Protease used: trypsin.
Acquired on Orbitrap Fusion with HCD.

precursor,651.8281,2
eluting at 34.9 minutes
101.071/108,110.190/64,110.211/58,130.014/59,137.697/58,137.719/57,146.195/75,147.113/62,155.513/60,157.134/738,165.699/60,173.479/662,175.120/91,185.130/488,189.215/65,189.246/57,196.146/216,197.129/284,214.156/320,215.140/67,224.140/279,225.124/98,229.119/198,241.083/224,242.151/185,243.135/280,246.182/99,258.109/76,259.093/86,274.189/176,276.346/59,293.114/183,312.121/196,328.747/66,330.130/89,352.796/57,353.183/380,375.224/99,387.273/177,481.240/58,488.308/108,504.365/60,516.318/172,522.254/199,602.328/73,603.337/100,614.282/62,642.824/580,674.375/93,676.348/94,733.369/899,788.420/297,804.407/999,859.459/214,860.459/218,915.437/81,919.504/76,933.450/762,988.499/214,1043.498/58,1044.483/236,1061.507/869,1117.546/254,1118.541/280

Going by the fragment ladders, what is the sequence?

Precursor m/z 651.8281, charge 2+, neutral mass 1301.642 Da.

y ions: C-terminus first, starting mass water plus a proton (19.018):
y1 175.120: +156.102 = R
y2 274.189: +99.069 = V
y3 387.273: +113.084 = L/I
y4 516.318: +129.045 = E
y5 676.348: +160.030 = C(+57.02)
y6 733.369: +57.021 = G
y7 804.407: +71.038 = A
y8 933.450: +129.043 = E
y9 1061.507: +128.057 = Q
Remaining mass between the last y ion and MH+: 241.14 = possibly L/I + Q

Partial sequence: [241.14 Da]QEAGC(cam)ELVR. L stands for leucine or isoleucine, which have the same mass.

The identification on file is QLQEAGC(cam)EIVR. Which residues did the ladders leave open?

QL weighs 241.143, for the gap of 241.14.
The peptide's calculated mass is 1301.640 Da.

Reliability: 99%
Fragment ions:
- a1, 101.07
- y1, 175.12
- a2, 214.16
- internal-EI-CO, 215.14
- b2-H2O, 224.14
- b2-NH3, 225.12
- b2, 242.15
- internal-EI, 243.14
- internal-QE, 258.11
- y2, 274.19
- b3-NH3, 353.18
- y3, 387.27
- b4-H2O, 481.24
- y4, 516.32
- y9-H2O++, 522.25
- p-H2O++, 642.82
- y5, 676.35
- y6, 733.37
- y7, 804.41
- y8-H2O, 915.44
- y8, 933.45
- y9-H2O, 1043.50
- y9-NH3, 1044.48
- y9, 1061.51